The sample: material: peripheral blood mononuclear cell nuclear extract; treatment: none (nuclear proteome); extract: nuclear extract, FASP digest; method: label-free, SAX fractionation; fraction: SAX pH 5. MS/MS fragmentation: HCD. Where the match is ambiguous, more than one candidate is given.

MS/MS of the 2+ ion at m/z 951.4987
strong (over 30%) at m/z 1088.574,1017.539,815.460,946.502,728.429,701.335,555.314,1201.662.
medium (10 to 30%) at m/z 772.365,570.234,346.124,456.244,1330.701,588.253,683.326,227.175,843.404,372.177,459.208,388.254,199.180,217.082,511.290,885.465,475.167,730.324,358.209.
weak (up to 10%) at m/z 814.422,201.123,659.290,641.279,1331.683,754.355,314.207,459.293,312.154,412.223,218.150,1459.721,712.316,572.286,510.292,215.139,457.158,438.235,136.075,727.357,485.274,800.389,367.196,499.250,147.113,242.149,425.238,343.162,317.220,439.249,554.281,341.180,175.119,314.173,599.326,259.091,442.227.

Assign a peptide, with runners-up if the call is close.
ILSEEELAAMSPTAAAVAK
ID confidence: confident

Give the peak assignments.
147.113 [y1], 218.150 [y2], 317.220 [y3], 388.254 [y4], 459.293 [y5], 728.429 [y8], 815.460 [y9], 946.502 [y10], 1017.539 [y11], 1088.574 [y12], 1201.662 [y13], 1330.701 [y14], 227.175 [b2], 314.207 [b3], 701.335 [b6], 814.422 [b7], 201.123 [y2-NH3], 425.238 [b4-H2O], 554.281 [b5-H2O], 683.326 [b6-H2O], 199.180 [a2], 217.082 [int. SE], 242.149 [int. AAV], 259.091 [int. EE], 314.173 [int. ELA], 341.180 [int. PTAA], 346.124 [int. SEE], 372.177 [int. EEL], 459.208 [int. LSEE], 475.167 [int. SEEE], 511.290 [int. PTAAAV]

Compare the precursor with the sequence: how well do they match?
The m/z calculates to 951.4981, so the error is +0.7 ppm.

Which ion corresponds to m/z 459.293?
The identity of the m/z 459.293 peak is y5: the last 5 residues (AAVAK), charge 1+.

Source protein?
Nucleoprotein TPR (TPR, P12270), residues 369 to 387.